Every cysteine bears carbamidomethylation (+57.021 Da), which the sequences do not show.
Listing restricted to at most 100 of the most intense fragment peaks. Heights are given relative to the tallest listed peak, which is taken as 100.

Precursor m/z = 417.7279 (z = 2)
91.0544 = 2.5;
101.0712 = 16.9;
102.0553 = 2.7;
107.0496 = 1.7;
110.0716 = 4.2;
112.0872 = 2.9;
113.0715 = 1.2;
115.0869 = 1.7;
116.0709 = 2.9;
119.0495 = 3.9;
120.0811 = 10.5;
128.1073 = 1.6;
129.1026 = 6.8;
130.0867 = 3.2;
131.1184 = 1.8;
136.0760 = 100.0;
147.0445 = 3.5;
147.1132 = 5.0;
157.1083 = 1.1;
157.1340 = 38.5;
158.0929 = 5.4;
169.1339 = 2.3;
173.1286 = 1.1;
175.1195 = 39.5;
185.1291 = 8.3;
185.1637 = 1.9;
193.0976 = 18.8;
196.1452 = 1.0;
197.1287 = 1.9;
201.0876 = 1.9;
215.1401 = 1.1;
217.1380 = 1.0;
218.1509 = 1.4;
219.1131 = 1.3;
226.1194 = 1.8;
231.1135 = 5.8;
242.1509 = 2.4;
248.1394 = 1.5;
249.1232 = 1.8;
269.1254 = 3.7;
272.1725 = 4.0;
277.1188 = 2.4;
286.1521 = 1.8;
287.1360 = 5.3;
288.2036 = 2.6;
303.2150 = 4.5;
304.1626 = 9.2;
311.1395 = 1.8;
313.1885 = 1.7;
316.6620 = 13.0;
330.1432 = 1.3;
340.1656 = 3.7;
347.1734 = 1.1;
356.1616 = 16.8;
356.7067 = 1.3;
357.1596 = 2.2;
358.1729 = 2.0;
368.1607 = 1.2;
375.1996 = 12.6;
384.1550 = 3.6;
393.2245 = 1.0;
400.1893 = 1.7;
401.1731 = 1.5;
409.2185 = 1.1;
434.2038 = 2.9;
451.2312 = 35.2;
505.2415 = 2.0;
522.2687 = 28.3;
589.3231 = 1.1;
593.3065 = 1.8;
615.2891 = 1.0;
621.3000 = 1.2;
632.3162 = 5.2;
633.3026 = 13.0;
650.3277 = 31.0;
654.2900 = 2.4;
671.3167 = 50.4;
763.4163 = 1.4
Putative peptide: ALQFAER
Confidence: firm, 99%
Modified residues: none; Chemical formula: C37H59N11O11; Backbone bonds with an ion: 6 of 6; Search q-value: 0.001; Protein's organism: Bombyx mori; Residues whose order the peaks leave open: none
Fragment annotation:
101.0712  imm(Q)
102.0553  imm(E)
112.0872  imm(R-NH3)
120.0811  imm(F)
157.1083  y1-H2O
157.1340  a2
158.0929  y1-NH3
175.1195  y1
185.1291  b2
286.1521  y2-H2O
287.1360  y2-NH3
304.1626  y2
313.1885  b3
316.6620  y5-H2O^2
347.1734  internal-QFA
358.1729  y3-NH3
375.1996  y3
409.2185  precursor-NH3^2
505.2415  y4-NH3
522.2687  y4
632.3162  y5-H2O
633.3026  y5-NH3
650.3277  y5
763.4163  y6

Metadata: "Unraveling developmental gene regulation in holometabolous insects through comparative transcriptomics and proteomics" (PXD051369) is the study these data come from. The sample comes from Bombyx mori. The sample: material: whole animal; time: pupa, day 3 post-pupation; stage: pupa. Digestion: trypsin. Measured on Orbitrap Exploris 480 (HCD).